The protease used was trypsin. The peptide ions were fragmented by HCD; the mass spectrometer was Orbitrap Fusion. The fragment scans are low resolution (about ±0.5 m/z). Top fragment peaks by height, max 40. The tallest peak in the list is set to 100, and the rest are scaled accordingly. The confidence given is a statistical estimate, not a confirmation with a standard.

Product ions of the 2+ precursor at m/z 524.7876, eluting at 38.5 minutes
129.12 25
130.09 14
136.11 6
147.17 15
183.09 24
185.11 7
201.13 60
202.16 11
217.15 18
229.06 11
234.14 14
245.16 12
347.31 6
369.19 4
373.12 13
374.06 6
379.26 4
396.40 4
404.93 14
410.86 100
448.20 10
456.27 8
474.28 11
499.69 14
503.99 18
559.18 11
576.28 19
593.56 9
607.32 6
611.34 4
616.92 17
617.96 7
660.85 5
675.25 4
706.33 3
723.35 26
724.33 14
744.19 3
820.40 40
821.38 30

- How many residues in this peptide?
  9 amino acid residues.

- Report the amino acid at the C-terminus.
  Lysine, symbol K.

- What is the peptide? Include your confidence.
  #1 EVPFQTLSK (99%)

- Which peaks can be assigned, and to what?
  147.17 is y1+, 234.14 is y2+, 347.31 is y3+, 448.20 is y4+, 576.28 is y5+, 723.35 is y6+, 820.40 is y7+, 410.86 is y7++, 229.06 is b2+, 129.12 is y1-H2O+, 217.15 is y2-NH3+, 559.18 is y5-NH3+, 706.33 is y6-NH3+, 201.13 is a2+, 724.33 is y6+ 13C

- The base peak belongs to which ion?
  For m/z 410.86, the assignment is y7++: the last 7 residues (PFQTLSK), charge 2+.

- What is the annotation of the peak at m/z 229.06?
  Peak m/z 229.06 -> b2+: the first 2 residues (EV), charge 1+.

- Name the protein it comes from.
  Tuberin (tsc2.L, A0A8J1LV85), residues 1373 to 1381; the same sequence is also encoded elsewhere (other genes: 2).

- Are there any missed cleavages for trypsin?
  None were missed.